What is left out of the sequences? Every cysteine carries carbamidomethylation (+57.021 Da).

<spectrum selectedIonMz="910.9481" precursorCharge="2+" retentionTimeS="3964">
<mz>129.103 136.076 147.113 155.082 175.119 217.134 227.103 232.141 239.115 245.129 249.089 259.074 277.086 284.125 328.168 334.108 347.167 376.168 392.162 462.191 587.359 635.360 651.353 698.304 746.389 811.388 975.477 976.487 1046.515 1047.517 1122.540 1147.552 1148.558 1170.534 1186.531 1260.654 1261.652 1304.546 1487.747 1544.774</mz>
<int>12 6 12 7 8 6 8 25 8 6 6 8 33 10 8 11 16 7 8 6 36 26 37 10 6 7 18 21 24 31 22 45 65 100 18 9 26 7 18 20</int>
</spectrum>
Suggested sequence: THMRGDLPFDPFM(+15.99)IK
Match probability: 0.90
Modifications: oxidation on M13
Theoretical neutral mass: 1819.8749 Da
Error: +3.7 ppm
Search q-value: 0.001
Measured neutral mass: 1819.882 Da
Residues whose order the peaks leave open: T1-H2, M3-D6, P8-D10, P11-I14
Peak annotations:
y1-H2O+ 129.103
y1+ 147.113
b2+ 239.115
PFM(+15.99) internal 392.162
y5-CH4SO+ 587.359
y5+ 651.353
b6+ 698.304
b7+ 811.388
b10+ 1170.534

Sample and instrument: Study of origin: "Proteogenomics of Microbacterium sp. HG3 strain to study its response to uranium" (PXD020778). Sampled organism(s): Microbacterium sp. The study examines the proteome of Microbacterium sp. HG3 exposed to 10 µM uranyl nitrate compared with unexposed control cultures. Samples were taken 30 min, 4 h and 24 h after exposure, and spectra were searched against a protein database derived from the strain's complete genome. Sample conditions: strain: HG3. Enzyme used for proteolysis: trypsin. These spectra were measured on Q Exactive HF.